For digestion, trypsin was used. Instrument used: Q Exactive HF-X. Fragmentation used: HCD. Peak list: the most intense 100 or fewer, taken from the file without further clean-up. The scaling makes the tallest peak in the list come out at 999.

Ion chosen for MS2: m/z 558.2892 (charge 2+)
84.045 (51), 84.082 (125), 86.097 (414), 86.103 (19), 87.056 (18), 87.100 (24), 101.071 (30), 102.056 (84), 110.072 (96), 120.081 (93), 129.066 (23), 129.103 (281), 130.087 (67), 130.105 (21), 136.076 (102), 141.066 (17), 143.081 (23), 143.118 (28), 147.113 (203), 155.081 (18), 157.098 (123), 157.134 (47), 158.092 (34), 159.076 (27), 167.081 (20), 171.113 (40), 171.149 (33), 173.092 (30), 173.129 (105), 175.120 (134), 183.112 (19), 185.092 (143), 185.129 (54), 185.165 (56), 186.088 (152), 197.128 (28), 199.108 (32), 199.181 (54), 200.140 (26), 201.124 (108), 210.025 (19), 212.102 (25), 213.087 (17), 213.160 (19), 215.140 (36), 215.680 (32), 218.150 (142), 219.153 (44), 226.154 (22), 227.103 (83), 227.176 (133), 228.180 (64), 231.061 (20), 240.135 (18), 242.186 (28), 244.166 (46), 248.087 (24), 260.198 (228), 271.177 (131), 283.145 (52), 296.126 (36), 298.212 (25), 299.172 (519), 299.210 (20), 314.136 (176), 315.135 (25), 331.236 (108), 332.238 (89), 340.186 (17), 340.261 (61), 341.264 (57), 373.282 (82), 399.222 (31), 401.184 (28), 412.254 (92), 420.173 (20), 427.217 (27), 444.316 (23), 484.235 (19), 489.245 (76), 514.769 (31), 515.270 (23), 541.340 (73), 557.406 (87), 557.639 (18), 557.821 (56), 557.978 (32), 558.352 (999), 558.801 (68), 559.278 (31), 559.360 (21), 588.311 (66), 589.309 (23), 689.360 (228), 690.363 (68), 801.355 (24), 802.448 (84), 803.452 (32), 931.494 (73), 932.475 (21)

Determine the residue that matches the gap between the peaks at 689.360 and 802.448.
Observed 113.088, residue mass 113.084, matched to leucine or isoleucine (L/I).

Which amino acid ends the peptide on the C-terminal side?
R = arginine.

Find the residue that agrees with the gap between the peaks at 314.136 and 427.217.
Gap 113.081: leucine or isoleucine (L/I), residue mass 113.084.

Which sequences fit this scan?
1. SPEITVANER - confident, 99%

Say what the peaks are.
84.045 Imm-E-H2O, 86.097 Imm-L/I, 87.056 Imm-N, 87.100 Imm-L/I 13C, 102.056 Imm-E, 157.098 a2, 158.092 y1-NH3, 167.081 b2-H2O, 175.120 y1, 185.092 b2, 296.126 b3-H2O, 314.136 b3, 340.186 internal-PEI, 401.184 y3-NH3, 427.217 b4, 489.245 y4, 514.769 y9^2+, 515.270 y9^2+ 13C, 588.311 y5, 689.360 y6, 690.363 y6 13C, 802.448 y7, 803.452 y7 13C, 931.494 y8

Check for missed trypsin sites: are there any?
No.

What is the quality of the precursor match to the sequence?
The mass error is +1.8 ppm, as the calculated m/z is 558.2882.

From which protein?
Delta-1-pyrroline-5-carboxylate synthase (P5CS, D7G5M6), residues 263 to 272.